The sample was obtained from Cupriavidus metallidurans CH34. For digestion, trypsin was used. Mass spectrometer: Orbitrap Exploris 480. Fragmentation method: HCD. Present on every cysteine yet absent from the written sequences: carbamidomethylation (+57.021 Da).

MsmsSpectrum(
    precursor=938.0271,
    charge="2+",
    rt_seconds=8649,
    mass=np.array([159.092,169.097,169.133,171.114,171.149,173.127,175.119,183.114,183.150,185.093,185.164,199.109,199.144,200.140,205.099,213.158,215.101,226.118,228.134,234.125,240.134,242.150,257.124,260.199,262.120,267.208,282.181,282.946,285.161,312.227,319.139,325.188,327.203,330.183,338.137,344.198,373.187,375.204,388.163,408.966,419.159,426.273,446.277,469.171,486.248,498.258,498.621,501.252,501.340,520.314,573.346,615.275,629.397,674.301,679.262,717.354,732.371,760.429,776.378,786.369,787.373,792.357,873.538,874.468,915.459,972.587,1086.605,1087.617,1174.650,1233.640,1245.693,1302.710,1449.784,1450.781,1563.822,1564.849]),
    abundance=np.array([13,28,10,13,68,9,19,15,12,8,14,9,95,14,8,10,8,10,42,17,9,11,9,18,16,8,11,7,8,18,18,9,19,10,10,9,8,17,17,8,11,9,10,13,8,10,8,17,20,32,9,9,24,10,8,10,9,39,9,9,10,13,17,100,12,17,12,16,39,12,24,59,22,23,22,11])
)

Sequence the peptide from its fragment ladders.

For the precursor at m/z 938.0271 in charge state 2+, the neutral mass is 1874.040 Da.

The y-ion series, read from the C-terminus, with a start of 19.018 (water plus a proton):
y2 260.199: +241.181 = a gap consistent with K + L/I
y4 501.340: +241.141 = a gap consistent with L/I + Q
y5 629.397: +128.057 = Q
y6 760.429: +131.032 = M
y8 972.587: +212.158 = a gap consistent with L/I + V
y9 1087.617: +115.030 = D
y10 1174.650: +87.033 = S
y11 1245.693: +71.043 = A
y12 1302.710: +57.017 = G
y13 1449.784: +147.074 = F
y14 1563.822: +114.038 = N
Subtract the last y ion from the whole peptide (MH+): 311.22 = an unassigned stretch

The b ladder begins at 1.007 (a proton) and is read from the N-terminus:
b2 199.144: +198.137 = tentatively V + V
b3 312.227: +113.083 = L/I
b4 426.273: +114.046 = N
b5 573.346: +147.073 = F

These steps get as far as {198.137}LNFGASD{212.158}MQ{241.141}{241.181}, leaving the gaps open. L = Leu or Ile.

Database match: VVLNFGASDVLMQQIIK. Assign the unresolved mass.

VV accounts for the 198.137 gap (calc. 198.137).
VL accounts for the 212.158 gap (calc. 212.152).
QI accounts for the 241.141 gap (calc. 241.143).
IK accounts for the 241.181 gap (calc. 241.179).
Peptide mass: 1874.034 Da (calculated).

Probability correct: 99%
Assignments: b2 199.144 | a2 171.149 | y12 1302.710 | y6 760.429 | y10 1174.650 | y5 629.397 | y11 1245.693 | y13 isotope 1450.781 | y13 1449.784 | y14 1563.822 | y4 501.340 | internal-VLN 327.203 | internal-NFG 319.139 | b3 312.227 | y2 260.199 | y8 972.587 | internal-MQQ 388.163 | y7 873.538 | internal-LNF 375.204 | internal-LMQQ 501.252 | y9 1087.617 | b4 426.273 | b5 573.346 | internal-VLM 344.198